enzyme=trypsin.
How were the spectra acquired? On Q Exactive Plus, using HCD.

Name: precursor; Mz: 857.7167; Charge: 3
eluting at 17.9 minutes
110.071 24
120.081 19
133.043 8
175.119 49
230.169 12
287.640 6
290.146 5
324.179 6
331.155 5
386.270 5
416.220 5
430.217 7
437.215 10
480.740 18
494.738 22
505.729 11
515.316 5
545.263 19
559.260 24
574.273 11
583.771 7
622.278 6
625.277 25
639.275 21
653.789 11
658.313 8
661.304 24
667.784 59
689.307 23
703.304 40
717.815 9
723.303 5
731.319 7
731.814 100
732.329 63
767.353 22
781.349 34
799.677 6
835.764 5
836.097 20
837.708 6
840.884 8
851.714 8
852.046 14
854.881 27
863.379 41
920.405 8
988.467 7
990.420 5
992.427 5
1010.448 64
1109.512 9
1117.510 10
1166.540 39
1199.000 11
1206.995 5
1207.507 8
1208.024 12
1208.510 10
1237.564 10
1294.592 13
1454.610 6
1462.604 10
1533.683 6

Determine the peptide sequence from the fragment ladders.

Precursor at m/z 857.7167 and 3+, hence neutral mass 2570.128 Da.

y-ion ladder, read starting at the C-terminus, from H2O plus a proton (19.018):
y1 175.119: +156.101 = R
y2 290.146: +115.027 = D
y3 437.215: +147.069 = F
y4 574.273: +137.058 = H
y5 661.304: +87.031 = S
y7 863.379: +202.075 = possibly A + M, or D + S (order not shown)
y8 1010.448: +147.069 = F
y9 1109.512: +99.064 = V
y10 1166.540: +57.028 = G
y11 1237.564: +71.024 = A
y12 1294.592: +57.028 = G
y13 1454.610: +160.018 = C(+57.02)
What is left from the last y ion to MH+: 1116.53 = unidentified residues

b ladder, starting at 1.007 for a proton, read from the N-terminus:
b1 386.270: +385.263 = R with the terminal +229.16
b2 515.316: +129.046 = E
b? 988.467: +473.151 = unidentified residues
b? 1117.510: +129.043 = E
b? 1462.604: +345.094 = unidentified residues

Putting the steps together: (+229.16)-RE[473.151]EC(+57.02)GAGVF[202.075]SHFDR. This is not a full sequence.

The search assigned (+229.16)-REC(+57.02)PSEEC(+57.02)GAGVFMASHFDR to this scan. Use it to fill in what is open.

473.151 Da is C(+57.02)PSE, whose residues add up to 473.158.
202.075 Da is MA, whose residues add up to 202.078.
Whole peptide: calculated 2570.130 Da, measured 2570.128.

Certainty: secure
Fragment assignments:
110.07: imm. H
120.08: imm. F
133.04: imm. C(cam)
175.12: y1
230.17: whole tag
287.64: y4(2+)
290.15: y2
331.16: y5(2+)
386.27: b1
430.22: b5(2+)
437.22: y3
494.74: b6(2+)
505.73: y8(2+)
515.32: b2
559.26: b7(2+)
574.27: y4
583.77: y10(2+)
639.28: b8(2+)
658.31: b3-17
661.30: y5
667.78: b9(2+)
703.30: b10(2+)
723.30: b11-17(2+)
731.81: b11(2+)
781.35: b12(2+)
851.71: prec-18(3+)
852.05: prec-17(3+)
854.88: b13(2+)
863.38: y7
920.41: b14(2+)
988.47: b6
990.42: b16-18(2+)
992.43: y8-18
1010.45: y8
1109.51: y9
1117.51: b7
1166.54: y10
1199.00: b19(2+)
1237.56: y11
1294.59: y12
1454.61: y13
1462.60: b11